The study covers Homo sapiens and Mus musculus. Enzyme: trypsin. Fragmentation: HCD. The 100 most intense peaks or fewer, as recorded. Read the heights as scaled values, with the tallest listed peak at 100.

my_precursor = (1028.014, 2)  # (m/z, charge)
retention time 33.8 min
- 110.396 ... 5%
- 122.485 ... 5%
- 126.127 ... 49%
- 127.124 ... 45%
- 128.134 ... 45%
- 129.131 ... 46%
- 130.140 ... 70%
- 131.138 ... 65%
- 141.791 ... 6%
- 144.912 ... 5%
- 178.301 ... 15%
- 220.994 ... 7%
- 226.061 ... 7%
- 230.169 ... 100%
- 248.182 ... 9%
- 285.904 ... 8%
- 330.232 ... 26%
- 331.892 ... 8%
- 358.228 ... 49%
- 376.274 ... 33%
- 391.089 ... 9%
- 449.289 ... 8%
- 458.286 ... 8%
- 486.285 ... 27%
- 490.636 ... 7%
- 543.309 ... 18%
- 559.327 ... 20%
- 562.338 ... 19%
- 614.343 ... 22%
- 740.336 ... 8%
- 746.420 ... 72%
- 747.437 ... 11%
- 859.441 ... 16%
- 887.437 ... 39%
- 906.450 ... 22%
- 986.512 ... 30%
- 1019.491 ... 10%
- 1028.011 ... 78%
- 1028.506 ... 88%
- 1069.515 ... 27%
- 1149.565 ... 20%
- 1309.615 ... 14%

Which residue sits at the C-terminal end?
Lysine (K)

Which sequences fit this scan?
[+229.1629]-QQGASGEVYC[+57.0215]PSGEK[+229.1629] [99%]

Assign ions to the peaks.
y_1+: 376.274
y_3+: 562.338
y_5+: 746.420
y_6+: 906.450
y_7+: 1069.515
b_1+: 358.228
b_2+: 486.285
b_3+: 543.309
b_4+: 614.343
b_7+: 887.437
b_8+: 986.512
b_9+: 1149.565
a_1+: 330.232
a_2+: 458.286
a_7+: 859.441
p-NH3++: 1019.491
p++: 1028.011
intact tag: 230.169
reporter: 126.127
reporter: 127.124
reporter: 128.134
reporter: 129.131
reporter: 130.140
reporter: 131.138
p++ 13C: 1028.506